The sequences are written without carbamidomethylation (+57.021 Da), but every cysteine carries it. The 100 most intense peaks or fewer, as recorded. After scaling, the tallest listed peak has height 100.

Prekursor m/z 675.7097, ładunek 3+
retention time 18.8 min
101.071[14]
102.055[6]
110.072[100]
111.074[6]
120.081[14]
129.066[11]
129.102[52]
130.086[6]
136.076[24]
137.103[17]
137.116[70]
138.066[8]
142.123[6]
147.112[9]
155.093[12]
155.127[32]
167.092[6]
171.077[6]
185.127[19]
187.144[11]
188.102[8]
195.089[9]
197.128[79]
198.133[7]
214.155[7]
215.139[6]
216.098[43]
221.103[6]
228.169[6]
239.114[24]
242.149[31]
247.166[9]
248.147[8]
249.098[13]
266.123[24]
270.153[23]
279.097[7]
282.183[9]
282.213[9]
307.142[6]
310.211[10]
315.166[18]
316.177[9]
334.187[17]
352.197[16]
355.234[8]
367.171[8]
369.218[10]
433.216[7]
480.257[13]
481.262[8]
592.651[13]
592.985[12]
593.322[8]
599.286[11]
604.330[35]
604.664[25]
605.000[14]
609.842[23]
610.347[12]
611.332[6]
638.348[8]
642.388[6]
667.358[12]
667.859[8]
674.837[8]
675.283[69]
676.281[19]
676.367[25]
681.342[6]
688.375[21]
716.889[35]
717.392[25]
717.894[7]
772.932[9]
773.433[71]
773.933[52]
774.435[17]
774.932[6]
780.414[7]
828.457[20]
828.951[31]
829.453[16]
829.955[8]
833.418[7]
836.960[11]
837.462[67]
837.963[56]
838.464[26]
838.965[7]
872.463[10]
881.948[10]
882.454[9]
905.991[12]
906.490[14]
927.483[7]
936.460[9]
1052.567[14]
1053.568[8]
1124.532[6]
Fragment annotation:
ion	m/z
Q immonium	101.071
H immonium	110.072
H immonium iso1	111.074
y1	185.127
a2	187.144
b2-H2O	197.128
b2-H2O iso1	198.133
b2	215.139
int. TH-H2O	221.103
int. TH	239.114
y2	242.149
int. HQ	266.123
b3-H2O	334.187
b3	352.197
y3	355.234
int. THQ	367.171
b4	480.257
b4 iso1	481.262
y16+++	604.330
y16+++ iso1	604.664
y16+++ iso2	605.000
y11++	609.842
y11++ iso1	610.347
y6	642.388
y12++	667.358
y12++ iso1	667.859
y13++	716.889
y13++ iso1	717.392
y13++ iso2	717.894
y14++	773.433
y14++ iso1	773.933
y14++ iso2	774.435
y14++ iso3	774.932
y15-H2O++	828.457
y15-NH3++	828.951
y15-NH3++ iso1	829.453
y15-NH3++ iso2	829.955
y15++	837.462
y15++ iso1	837.963
y15++ iso2	838.464
y15++ iso3	838.965
y16++	905.991
y16++ iso1	906.490
y10	1052.567
y10 iso1	1053.568
Best candidate: ITHQIVDR[Label:13C(6)15N(4)]PGQQTSVIGR[Label:13C(6)15N(4)] 0.99
PTMs: a heavy SILAC label on R8 and a heavy SILAC label on R18
Chemical formula: C73[13C]12H145N21[15N]8O27
Explained intensity: 57%
Cleavages seen: 11 of 17
From protein: Pescadillo homolog (PES1, O00541)
Taxon: Homo sapiens
Measured neutral mass: 2024.107 Da
Stretches of unproven order: I1-T2, P9-Q12, T13-V15

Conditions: Organism: Homo sapiens. The study seeks nuclear proteins that bind specifically to nucleosomes carrying H2A lysine 119 monoubiquitination. Immobilised unmodified H2A or H2AK119ub1 mononucleosomes were incubated with SILAC light or heavy 293T nuclear extracts, and the pull-downs were combined and analysed in forward and label-swapped reverse experiments, each in duplicate. The proteins were cleaved with trypsin. MS2 spectra: HCD, acquired on Q Exactive.